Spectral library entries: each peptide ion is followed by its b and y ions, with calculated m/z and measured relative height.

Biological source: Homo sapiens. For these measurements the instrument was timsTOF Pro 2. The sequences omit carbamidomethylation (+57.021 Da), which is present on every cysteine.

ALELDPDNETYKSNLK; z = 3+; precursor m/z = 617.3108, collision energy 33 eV
314.1711 220 b3
461.2718 382 y4
542.2820 264 b5
548.7853 268 y9²⁺
589.3668 147 y5
606.2988 309 y10²⁺
654.8251 999 y11²⁺
712.3386 239 y12²⁺
752.4301 228 y6
768.8807 320 y13²⁺
833.4020 591 y14²⁺
853.4778 250 y7
889.9440 250 y15²⁺
982.5204 301 y8
1096.5634 84 y9
1211.5902 107 y10
1308.6431 176 y11
1423.6699 209 y12

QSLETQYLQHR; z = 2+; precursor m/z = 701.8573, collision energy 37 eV
440.2365 989 y3
553.3205 677 y4
716.3839 999 y5
844.4424 281 y6
945.4901 999 y7
963.4782 916 b8
1187.6167 219 y9

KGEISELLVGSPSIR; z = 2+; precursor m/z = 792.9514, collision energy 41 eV
515.2824 681 b5
559.3198 624 y5
616.3413 670 y6
644.3250 749 b6
715.4097 749 y7
757.4091 318 b7
828.4938 295 y8
870.4931 897 b8
941.5778 397 y9
969.5615 545 b9
1113.6150 976 b11
1157.6525 999 y11

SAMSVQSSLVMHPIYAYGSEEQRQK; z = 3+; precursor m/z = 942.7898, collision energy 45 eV
377.1489 697 b4
562.7702 445 y9²⁺
688.3737 596 y5
853.4183 604 y14²⁺
891.4241 596 b9
918.9385 504 y15²⁺
968.4727 487 y16²⁺
1025.0148 672 y17²⁺
1068.5308 596 y18²⁺
1112.0468 865 y19²⁺
1176.0760 789 y20²⁺
1225.6102 999 y21²⁺
1258.5918 327 b12
1269.1263 470 y22²⁺
1358.6335 243 y11

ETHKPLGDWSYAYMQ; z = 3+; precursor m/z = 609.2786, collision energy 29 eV
278.1169 591 y2
532.7616 999 b9²⁺
576.2776 842 b10²⁺
657.8093 808 b11²⁺
675.2807 573 y5
693.3279 625 b12²⁺
774.8595 452 b13²⁺
840.3798 825 b14²⁺
878.4366 591 b8
1064.5160 313 b9
1385.6484 182 b12
1548.7118 487 b13

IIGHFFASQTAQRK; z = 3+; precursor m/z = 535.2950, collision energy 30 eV
227.1754 417 b2
366.2116 812 y6²⁺
409.7276 726 y7²⁺
421.2558 518 b4
437.2345 791 b8²⁺
501.2638 733 b9²⁺
502.3096 970 y4
568.3242 589 b5
592.3146 791 y10²⁺
603.3573 819 y5
660.8440 345 y11²⁺
689.3547 518 y12²⁺
715.3926 999 b6
731.4159 489 y6
745.8968 460 y13²⁺
786.4297 216 b7
818.4479 72 y7
873.4617 309 b8
889.4850 417 y8
1001.5203 367 b9
1036.5535 460 y9
1183.6218 417 y10

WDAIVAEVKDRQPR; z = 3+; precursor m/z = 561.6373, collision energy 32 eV
272.1717 254 y2
302.1135 223 b2
373.1506 265 b3
400.2303 195 y3
449.7645 254 y7²⁺
549.8044 200 y9²⁺
556.3314 189 y4
585.3031 164 b5
599.3386 353 y10²⁺
642.3408 254 b11²⁺
655.8806 398 y11²⁺
671.3583 164 y5
691.3992 293 y12²⁺
748.9126 999 y13²⁺
754.8964 254 b13²⁺

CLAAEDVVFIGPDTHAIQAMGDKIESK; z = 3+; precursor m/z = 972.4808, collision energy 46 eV
274.1220 710 b2
345.1591 182 b3
416.1962 201 b4
476.2715 333 y4
545.2388 459 b5
604.3665 635 y5
660.2657 302 b6
714.3692 452 y13²⁺
759.3342 534 b7
776.4149 295 y7
858.4026 540 b8
870.9329 377 y16²⁺
899.4436 616 y17²⁺
905.4456 371 b17²⁺
907.4553 390 y8
955.9857 465 y18²⁺
978.4924 358 y9
1005.4710 371 b9
1029.5199 339 y19²⁺
1079.0541 710 y20²⁺
1118.5551 327 b10
1128.5883 502 y21²⁺
1186.1018 528 y22²⁺
1250.6230 383 y23²⁺
1286.1416 553 y24²⁺
1321.6602 999 y25²⁺
1427.7311 327 y13

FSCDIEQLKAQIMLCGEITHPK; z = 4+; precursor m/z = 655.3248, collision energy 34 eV
244.1656 601 y2
381.2245 375 y3
391.2138 999 y7²⁺
482.2722 211 y4
510.1653 663 b4
595.3562 281 y5
623.2494 515 b5
649.8334 726 y11²⁺
660.8163 609 b11²⁺
717.3583 718 b12²⁺
724.3988 312 y6
752.2920 531 b6
781.4203 546 y7
880.3505 219 b7
934.0001 882 y16²⁺
941.4509 593 y8
993.4346 484 b8
998.5214 726 y17²⁺
1054.5350 343 y9
1055.0634 609 y18²⁺
1185.5754 554 y10
1192.5922 507 y20²⁺
1320.6252 203 b11

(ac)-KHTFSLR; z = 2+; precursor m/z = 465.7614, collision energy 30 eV
375.2350 287 y3
409.2194 849 b3
623.3511 999 y5
643.3198 593 b5
760.4100 381 y6